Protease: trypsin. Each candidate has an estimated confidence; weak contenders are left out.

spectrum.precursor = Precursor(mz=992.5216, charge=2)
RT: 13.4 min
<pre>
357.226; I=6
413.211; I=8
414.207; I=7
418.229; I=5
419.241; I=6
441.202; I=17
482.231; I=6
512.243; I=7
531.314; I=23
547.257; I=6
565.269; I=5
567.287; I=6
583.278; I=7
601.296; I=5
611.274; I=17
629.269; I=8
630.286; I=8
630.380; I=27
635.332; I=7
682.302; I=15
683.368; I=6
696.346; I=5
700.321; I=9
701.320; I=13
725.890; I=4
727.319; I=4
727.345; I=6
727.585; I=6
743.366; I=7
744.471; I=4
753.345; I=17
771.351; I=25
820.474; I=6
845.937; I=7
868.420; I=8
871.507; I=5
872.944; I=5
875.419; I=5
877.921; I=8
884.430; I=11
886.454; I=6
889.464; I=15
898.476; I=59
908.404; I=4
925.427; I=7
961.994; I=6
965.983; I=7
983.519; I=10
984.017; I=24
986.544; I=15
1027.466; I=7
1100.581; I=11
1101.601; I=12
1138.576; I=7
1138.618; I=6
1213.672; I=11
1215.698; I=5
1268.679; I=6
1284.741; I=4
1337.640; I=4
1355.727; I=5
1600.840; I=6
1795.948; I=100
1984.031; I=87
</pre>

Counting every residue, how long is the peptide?
Length: 19 residues.

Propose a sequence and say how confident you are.
TSPVDEAALNDQLVLAAEK
Conf.: 99%

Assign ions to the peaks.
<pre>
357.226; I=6 none
413.211; I=8 none
414.207; I=7 none
418.229; I=5 y4
419.241; I=6 none
441.202; I=17 none
482.231; I=6 b5-H2O
512.243; I=7 none
531.314; I=23 y5
547.257; I=6 none
565.269; I=5 none
567.287; I=6 none
583.278; I=7 none
601.296; I=5 none
611.274; I=17 b6-H2O
629.269; I=8 b6
630.286; I=8 none
630.380; I=27 y6
635.332; I=7 none
682.302; I=15 b7-H2O
683.368; I=6 none
696.346; I=5 none
700.321; I=9 b7
701.320; I=13 none
725.890; I=4 none
727.319; I=4 none
727.345; I=6 none
727.585; I=6 none
743.366; I=7 none
744.471; I=4 none
753.345; I=17 b8-H2O
771.351; I=25 b8
820.474; I=6 none
845.937; I=7 none
868.420; I=8 none
871.507; I=5 y8
872.944; I=5 none
875.419; I=5 none
877.921; I=8 none
884.430; I=11 b9
886.454; I=6 none
889.464; I=15 y17-H2O(2+)
898.476; I=59 y17(2+)
908.404; I=4 none
925.427; I=7 none
961.994; I=6 none
965.983; I=7 none
983.519; I=10 precursor-H2O(2+)
984.017; I=24 precursor-NH3(2+)
986.544; I=15 y9
1027.466; I=7 none
1100.581; I=11 y10
1101.601; I=12 none
1138.576; I=7 none
1138.618; I=6 none
1213.672; I=11 y11
1215.698; I=5 none
1268.679; I=6 none
1284.741; I=4 y12
1337.640; I=4 b13-NH3
1355.727; I=5 y13
1600.840; I=6 none
1795.948; I=100 y17
1984.031; I=87 precursor
</pre>